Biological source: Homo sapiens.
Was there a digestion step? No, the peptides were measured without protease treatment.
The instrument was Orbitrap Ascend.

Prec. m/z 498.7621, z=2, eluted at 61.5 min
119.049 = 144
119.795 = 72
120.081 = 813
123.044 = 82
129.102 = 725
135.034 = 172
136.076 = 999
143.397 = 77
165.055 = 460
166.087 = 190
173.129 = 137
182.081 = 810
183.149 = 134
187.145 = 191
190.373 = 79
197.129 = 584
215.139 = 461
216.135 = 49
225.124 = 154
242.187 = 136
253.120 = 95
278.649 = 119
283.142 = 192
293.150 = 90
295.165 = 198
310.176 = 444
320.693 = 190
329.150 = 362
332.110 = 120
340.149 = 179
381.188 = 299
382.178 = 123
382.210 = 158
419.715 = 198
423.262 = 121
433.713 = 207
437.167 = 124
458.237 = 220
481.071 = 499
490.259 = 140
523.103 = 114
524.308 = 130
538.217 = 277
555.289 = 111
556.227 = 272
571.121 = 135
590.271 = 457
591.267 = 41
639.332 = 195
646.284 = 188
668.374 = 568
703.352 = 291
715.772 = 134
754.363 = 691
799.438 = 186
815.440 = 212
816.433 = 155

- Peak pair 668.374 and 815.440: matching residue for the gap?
  The separation is 147.066, consistent with phenylalanine (F) at residue mass 147.068.

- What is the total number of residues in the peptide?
  9 amino acid residues.

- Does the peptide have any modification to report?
  No reportable modification.

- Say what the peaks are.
  y1 (182.081), y2 (329.150), b2 (216.135), b5 (458.237), b6 (555.289), b7 (668.374), b8 (815.440), int. GNPI (382.210), imm F (120.081), imm Y (136.076)

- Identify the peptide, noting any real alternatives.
  SKAGNPIFY
Chance of being right: 99%

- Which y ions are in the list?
  y1 and y2.

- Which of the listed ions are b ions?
  b2, b5, b6, b7 and b8.

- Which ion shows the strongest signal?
  m/z 136.076 = imm Y; the immonium ion of tyrosine.

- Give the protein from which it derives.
  Neurofibromin (NF1, P21359), residues 1599 to 1607.